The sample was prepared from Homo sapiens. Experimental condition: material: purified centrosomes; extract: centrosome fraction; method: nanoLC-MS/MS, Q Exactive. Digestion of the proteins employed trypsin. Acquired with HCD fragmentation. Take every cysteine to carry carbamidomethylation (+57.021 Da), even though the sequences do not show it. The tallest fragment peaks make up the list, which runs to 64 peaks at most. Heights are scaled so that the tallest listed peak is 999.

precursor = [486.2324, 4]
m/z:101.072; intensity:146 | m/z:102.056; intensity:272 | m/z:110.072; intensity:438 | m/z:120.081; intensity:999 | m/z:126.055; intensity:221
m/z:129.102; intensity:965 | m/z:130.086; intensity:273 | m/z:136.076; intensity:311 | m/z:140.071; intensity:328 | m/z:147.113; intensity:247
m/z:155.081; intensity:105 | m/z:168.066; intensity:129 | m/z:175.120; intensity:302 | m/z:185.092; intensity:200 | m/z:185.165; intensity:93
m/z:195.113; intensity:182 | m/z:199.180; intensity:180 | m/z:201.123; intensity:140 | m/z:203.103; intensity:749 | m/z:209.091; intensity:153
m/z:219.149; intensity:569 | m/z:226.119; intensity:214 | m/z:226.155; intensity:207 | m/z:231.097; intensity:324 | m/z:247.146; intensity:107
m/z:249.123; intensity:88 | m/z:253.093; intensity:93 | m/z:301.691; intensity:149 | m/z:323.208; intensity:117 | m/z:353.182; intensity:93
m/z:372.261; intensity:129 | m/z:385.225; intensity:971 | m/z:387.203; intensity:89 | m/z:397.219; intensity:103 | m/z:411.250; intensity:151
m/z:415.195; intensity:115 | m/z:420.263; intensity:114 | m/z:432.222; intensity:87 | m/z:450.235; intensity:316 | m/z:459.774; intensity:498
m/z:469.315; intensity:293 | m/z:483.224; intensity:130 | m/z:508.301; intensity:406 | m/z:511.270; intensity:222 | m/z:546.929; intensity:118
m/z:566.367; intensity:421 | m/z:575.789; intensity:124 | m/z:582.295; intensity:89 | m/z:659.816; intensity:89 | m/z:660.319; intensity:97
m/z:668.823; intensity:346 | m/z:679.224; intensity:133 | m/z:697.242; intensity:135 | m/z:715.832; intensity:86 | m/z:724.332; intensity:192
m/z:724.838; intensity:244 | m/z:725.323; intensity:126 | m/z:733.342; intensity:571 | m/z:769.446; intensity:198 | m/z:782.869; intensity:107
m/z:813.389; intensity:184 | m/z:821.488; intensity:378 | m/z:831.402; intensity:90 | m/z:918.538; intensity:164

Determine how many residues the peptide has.
It contains 16 residues.

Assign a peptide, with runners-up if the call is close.
TEFVEGEEHDHRITSR
How sure: confident, 99%

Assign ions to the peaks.
102.06: Imm-E, 110.07: Imm-H, 120.08: Imm-F, 175.12: y1, 203.10: a2, 231.10: b2, 385.23: y6(2+), 508.30: int HRIT, 511.27: y8(2+), 575.79: y9(2+), 659.82: y11-H2O(2+), 660.32: y11-NH3(2+), 668.82: y11(2+), 724.33: y12-H2O(2+), 724.84: y12-NH3(2+), 733.34: y12(2+), 769.45: y6, 782.87: y13(2+)